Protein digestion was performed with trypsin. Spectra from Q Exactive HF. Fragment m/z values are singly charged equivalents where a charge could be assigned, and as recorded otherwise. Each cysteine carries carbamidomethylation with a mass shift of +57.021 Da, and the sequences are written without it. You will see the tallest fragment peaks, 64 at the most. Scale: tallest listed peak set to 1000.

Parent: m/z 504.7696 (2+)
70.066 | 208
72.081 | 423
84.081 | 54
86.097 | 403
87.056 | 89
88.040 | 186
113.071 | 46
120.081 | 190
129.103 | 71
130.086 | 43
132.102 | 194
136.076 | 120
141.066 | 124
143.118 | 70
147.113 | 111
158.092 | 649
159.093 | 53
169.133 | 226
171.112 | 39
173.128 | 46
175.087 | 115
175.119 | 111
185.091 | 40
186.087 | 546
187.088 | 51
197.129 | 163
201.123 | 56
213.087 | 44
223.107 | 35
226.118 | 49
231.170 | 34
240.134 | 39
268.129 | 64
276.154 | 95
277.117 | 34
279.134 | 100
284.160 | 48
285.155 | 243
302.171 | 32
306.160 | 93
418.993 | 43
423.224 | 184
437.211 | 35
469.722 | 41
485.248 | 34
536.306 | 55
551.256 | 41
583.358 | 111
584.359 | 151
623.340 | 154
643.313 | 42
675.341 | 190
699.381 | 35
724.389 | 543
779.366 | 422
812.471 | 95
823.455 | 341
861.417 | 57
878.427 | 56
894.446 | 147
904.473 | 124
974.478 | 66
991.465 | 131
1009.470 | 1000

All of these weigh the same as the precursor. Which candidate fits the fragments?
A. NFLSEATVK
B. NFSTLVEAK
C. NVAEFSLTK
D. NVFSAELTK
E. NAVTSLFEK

Result: E, NAVTSLFEK. Ion matches (b and y): 1 for A, 1 for B, 3 for C, 1 for D and 9 for E.

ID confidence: very strong
Annotation:
| m/z | ion |
|---|---|
| 147.113 | y1 +K |
| 276.154 | y2 +E |
| 423.224 | y3 +F |
| 536.306 | y4 +L |
| 623.340 | y5 +S |
| 724.389 | y6 +T |
| 823.455 | y7 +V |
| 186.087 | b2 +NA |
| 285.155 | b3 +V |
| 129.103 | y1-H2O |
| 130.086 | y1-NH3 |
| 268.129 | b3-NH3 |
| 87.056 | a1 |
| 158.092 | a2 |
| 143.118 | internal AV-CO |
| 171.112 | internal AV |
| 173.128 | internal VT-CO |
| 201.123 | internal VT |
| 277.117 | internal FE |
| 284.160 | internal TSL-H2O |
| 302.171 | internal TSL |
| 72.081 | immonium V |
| 84.081 | immonium K-NH3 |
| 86.097 | immonium L/I |
| 120.081 | immonium F |
| 187.088 | b2 isotope |